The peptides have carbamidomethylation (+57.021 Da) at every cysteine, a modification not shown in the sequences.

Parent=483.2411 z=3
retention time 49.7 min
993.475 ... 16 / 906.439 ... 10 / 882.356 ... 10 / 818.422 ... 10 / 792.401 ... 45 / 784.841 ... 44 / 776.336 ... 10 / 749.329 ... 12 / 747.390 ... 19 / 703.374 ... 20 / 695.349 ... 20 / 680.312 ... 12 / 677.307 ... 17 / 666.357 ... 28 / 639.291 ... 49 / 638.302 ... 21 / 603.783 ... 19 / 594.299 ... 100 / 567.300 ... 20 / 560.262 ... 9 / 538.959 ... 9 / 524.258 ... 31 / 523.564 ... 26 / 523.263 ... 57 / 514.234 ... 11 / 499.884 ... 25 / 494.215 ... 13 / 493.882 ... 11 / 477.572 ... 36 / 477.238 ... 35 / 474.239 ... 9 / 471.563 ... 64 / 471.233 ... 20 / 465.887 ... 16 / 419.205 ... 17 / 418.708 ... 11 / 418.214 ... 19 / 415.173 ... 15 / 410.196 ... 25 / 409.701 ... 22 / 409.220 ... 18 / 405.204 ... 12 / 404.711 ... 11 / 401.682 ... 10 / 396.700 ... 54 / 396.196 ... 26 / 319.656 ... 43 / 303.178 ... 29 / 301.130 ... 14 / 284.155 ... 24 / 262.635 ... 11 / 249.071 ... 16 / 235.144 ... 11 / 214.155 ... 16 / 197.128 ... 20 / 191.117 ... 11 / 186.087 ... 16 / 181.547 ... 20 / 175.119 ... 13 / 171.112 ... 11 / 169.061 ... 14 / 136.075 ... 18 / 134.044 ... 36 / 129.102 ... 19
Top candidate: QIYHNPTANSFR (confidence 99%)
PTMs: none
Monoisotopic mass: 1446.7004 Da
Share of listed intensity explained: 47%
Bonds covered: 8 of 11
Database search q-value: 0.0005
Protein: Vasodilator-stimulated phosphoprotein (Vasp, P70460)
Position in protein: 37-48
Protein's organism: Mus musculus
Observed mass: 1446.701 Da
Stretches of unproven order: Q1-I2, Y3-H4, S10-F11
Assigned peaks:
  136.08 imm(Y)
  175.12 y1
  186.09 int. AN
  214.16 a2
  262.64 b4-H2O++
  301.13 int. YH
  319.66 b5-H2O++
  396.70 y7++
  409.22 y3
  415.17 int. YHN
  418.71 b7-H2O++
  419.21 b7-NH3++
  477.24 p-H2O+++
  477.57 p-NH3+++
  523.26 y4
  524.26 b4-H2O
  594.30 y5
  603.78 y10++
  638.30 b5-H2O
  639.29 b5-NH3
  695.35 y6
  792.40 y7
  906.44 y8

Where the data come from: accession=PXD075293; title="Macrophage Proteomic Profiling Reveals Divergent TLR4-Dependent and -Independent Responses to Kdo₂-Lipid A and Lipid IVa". The sample was obtained from Mus musculus. The sample: strain: immortalized bone-marrow-derived macrophages (iBMDM); material: cells; genotype: wild type; treatment: Pam3CSK4 priming then transfected Kdo2-lipid A (double stimulation); time: 6 h priming then 24 h transfection. Proteolysis: trypsin. The fragmentation method was HCD, and the measurements were made on LTQ Orbitrap Elite.